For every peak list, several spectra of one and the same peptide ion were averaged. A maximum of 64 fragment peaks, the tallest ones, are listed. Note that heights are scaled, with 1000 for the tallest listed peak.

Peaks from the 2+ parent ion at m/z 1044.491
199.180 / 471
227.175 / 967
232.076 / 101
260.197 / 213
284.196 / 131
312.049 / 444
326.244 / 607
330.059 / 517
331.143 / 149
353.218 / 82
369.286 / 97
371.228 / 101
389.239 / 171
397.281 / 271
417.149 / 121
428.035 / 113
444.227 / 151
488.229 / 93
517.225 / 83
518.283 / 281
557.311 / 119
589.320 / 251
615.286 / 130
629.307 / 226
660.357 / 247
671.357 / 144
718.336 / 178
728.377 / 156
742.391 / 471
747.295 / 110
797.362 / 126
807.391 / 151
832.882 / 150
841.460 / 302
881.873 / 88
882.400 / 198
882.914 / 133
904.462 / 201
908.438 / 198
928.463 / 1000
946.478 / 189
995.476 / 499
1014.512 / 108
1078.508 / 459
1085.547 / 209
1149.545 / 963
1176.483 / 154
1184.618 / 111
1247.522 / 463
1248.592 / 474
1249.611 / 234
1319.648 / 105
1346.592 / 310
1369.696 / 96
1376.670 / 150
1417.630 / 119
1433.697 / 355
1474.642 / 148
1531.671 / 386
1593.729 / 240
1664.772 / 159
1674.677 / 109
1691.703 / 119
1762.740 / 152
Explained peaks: 199.18 is a2; 227.18 is b2; 232.08 is int AC(cam); 260.20 is y2; 284.20 is int IVA; 326.24 is b3; 331.14 is int VAC(cam); 369.29 is a4; 371.23 is y3-H2O; 389.24 is y3; 397.28 is b4; 444.23 is int IVAC(cam); 518.28 is y4; 557.31 is b5; 589.32 is y5; 660.36 is y6; 671.36 is b7; 742.39 is b8; 797.36 is y16-H3PO4^2+; 807.39 is y7; 832.88 is y17-H3PO4^2+; 841.46 is b9; 881.87 is y17^2+; 908.44 is y8; 995.48 is y9; 1078.51 is y10-H3PO4; 1149.55 is y11-H3PO4; 1176.48 is y10; 1247.52 is y11; 1319.65 is y13-H3PO4; 1346.59 is y12; 1376.67 is y14-H3PO4; 1417.63 is y13; 1433.70 is y15-H3PO4; 1474.64 is y14; 1531.67 is y15; 1593.73 is y16-H3PO4; 1664.77 is y17-H3PO4; 1674.68 is y16-NH3; 1691.70 is y16; 1762.74 is y17
Proposed sequence: IIVAC(cam)GGAVAT(ph)STM(ox)AAEEIK, medium, 80% or IIVAC(cam)GGAVATS(ph)TM(ox)AAEEIK, very low, 15%
The site of the modification is ambiguous.
Taxon: Escherichia coli

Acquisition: Sampled organism(s): Escherichia coli. Fragmentation used: HCD.